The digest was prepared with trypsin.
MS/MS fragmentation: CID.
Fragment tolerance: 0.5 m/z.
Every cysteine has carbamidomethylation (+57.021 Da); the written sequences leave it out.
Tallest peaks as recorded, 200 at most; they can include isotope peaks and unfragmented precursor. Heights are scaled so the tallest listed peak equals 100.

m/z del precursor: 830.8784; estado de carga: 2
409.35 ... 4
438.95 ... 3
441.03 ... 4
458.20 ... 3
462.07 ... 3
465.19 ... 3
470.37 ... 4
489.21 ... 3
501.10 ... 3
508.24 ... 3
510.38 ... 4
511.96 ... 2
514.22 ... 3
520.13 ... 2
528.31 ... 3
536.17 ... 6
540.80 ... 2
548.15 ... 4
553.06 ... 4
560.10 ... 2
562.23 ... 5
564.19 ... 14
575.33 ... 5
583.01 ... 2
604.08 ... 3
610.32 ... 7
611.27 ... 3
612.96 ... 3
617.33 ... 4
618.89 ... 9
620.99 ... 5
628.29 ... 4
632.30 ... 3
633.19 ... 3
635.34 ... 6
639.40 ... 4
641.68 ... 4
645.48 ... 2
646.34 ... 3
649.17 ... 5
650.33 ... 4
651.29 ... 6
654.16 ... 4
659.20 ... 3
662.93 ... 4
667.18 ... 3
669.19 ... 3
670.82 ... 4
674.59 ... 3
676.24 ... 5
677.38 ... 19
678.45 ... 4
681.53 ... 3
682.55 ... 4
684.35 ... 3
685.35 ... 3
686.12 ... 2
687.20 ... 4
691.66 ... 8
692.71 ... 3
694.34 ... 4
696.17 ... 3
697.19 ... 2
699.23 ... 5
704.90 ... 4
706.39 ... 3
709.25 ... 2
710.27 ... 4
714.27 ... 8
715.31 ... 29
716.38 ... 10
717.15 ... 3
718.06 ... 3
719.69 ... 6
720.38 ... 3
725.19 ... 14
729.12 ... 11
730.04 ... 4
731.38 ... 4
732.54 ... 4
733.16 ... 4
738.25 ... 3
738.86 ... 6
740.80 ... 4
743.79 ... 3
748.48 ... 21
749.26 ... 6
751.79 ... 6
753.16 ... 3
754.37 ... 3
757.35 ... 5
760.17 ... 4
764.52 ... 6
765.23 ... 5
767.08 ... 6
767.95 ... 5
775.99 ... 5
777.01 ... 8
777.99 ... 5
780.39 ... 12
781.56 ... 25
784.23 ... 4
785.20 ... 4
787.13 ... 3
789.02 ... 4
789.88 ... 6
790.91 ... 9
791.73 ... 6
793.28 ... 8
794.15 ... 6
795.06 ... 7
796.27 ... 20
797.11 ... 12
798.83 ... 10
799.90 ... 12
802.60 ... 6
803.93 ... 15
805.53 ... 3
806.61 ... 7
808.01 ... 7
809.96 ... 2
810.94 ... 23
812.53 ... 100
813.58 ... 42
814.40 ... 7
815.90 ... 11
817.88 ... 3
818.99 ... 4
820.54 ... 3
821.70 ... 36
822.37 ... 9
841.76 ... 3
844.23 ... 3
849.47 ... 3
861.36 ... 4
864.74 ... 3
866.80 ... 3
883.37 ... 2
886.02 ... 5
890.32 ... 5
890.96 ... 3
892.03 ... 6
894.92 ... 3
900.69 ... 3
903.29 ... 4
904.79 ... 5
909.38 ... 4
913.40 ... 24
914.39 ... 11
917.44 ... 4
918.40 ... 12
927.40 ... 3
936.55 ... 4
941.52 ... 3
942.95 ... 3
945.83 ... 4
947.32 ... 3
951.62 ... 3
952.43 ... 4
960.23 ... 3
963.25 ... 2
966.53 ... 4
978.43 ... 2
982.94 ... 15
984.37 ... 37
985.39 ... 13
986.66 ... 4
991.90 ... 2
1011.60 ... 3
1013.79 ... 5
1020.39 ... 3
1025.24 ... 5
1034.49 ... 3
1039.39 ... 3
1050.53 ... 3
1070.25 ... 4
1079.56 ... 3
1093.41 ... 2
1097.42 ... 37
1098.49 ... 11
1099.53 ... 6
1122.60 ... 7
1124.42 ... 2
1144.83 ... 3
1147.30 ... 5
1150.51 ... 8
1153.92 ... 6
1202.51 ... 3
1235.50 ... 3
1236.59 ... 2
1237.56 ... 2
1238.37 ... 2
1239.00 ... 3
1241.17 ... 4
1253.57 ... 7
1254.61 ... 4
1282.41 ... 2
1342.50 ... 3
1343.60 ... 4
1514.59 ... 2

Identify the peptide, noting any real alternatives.
MFEGVIATSYNEGDK
Reliability: very strong

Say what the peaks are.
b4 at 465.19, y5 at 562.23, b5 at 564.19, b6 at 677.38, b6 13C at 678.45, y13^2+ at 691.66, y6 at 725.19, b7 at 748.48, y7 at 812.53, y7 13C at 813.58, precursor-H2O^2+ at 821.70, b8 at 849.47, y8 at 913.40, y8 13C at 914.39, b9-H2O at 918.40, y9 at 984.37, y9 13C at 985.39, y10 at 1097.42, y10 13C at 1098.49, y12 at 1253.57, y12 13C at 1254.61, b12 at 1342.50, b14 at 1514.59

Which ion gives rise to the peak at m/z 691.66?
The peak at m/z 691.66 belongs to y13^2+, i.e. the last 13 residues (EGVIATSYNEGDK), charge 2+.